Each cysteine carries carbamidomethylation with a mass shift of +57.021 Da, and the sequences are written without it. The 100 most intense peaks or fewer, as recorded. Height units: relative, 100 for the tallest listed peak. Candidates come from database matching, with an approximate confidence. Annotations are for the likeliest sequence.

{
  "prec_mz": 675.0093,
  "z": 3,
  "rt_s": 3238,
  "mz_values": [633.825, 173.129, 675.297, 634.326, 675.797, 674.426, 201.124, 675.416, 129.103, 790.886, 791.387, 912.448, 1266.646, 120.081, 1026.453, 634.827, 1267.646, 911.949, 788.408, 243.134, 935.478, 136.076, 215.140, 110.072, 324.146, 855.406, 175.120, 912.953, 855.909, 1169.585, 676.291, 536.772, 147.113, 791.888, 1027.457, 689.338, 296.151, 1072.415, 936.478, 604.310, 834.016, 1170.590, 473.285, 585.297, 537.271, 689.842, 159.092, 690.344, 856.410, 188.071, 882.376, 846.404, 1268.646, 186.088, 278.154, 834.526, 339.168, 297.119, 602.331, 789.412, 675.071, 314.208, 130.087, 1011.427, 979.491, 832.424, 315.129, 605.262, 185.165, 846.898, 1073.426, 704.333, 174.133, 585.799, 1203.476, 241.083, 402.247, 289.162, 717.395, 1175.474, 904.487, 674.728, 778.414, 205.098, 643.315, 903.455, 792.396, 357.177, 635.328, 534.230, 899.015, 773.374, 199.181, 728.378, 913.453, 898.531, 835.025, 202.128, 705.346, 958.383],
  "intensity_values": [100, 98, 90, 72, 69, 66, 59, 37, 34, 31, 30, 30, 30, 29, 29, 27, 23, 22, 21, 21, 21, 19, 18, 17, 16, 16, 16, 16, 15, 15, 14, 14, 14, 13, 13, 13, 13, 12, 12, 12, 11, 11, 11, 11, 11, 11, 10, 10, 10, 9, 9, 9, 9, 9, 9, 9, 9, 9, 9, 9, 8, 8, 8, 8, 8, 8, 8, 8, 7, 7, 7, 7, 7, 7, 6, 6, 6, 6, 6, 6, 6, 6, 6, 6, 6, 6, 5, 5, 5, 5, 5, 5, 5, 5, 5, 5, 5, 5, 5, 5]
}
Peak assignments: 175.12 [y1], 289.16 [y3], 402.25 [y4], 473.29 [y5], 602.33 [y6], 788.41 [y7], 935.48 [y8], 536.77 [y9²⁺], 1169.59 [y10], 585.30 [y10²⁺], 1266.65 [y11], 633.83 [y11²⁺], 790.89 [y14²⁺], 855.41 [y15²⁺], 911.95 [y16²⁺], 201.12 [b2], 314.21 [b3], 689.34 [y12-H2O²⁺], 846.40 [y15-H2O²⁺], 173.13 [a2], 186.09 [int. GQ], 215.14 [int. LE-CO], 243.13 [int. LE], 297.12 [int. EGQ-H2O], 315.13 [int. EGQ], 110.07 [imm H], 120.08 [imm F], 159.09 [imm W], 174.13 [a2 13C], 202.13 [b2 13C], 537.27 [y9²⁺ 13C], 585.80 [y10²⁺ 13C], 634.33 [y11²⁺ 13C], 634.83 [y11²⁺ 13C2], 635.33 [y11²⁺ 13C3], 689.84 [y12-H2O²⁺ 13C], 690.34 [y12-H2O²⁺ 13C2], 789.41 [y7 13C], 791.39 [y14²⁺ 13C], 791.89 [y14²⁺ 13C2], 792.40 [y14²⁺ 13C3], 855.91 [y15²⁺ 13C], 856.41 [y15²⁺ 13C2], 912.45 [y16²⁺ 13C], 912.95 [y16²⁺ 13C2], 913.45 [y16²⁺ 13C3], 936.48 [y8 13C], 1170.59 [y10 13C], 1267.65 [y11 13C], 1268.65 [y11 13C2]
Interpretation: TVLEGQEPPHFWEALGGR
Chance of being right: 99%
Molecular formula: C92H135N25O27 | Theoretical neutral mass: 2021.9959 Da | Bond coverage: 13 of 17 | Organism: Homo sapiens | Residues the ladder does not order: T1-V2, G5-E7

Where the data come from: Species sampled: Homo sapiens. Ion dissociation was performed by HCD.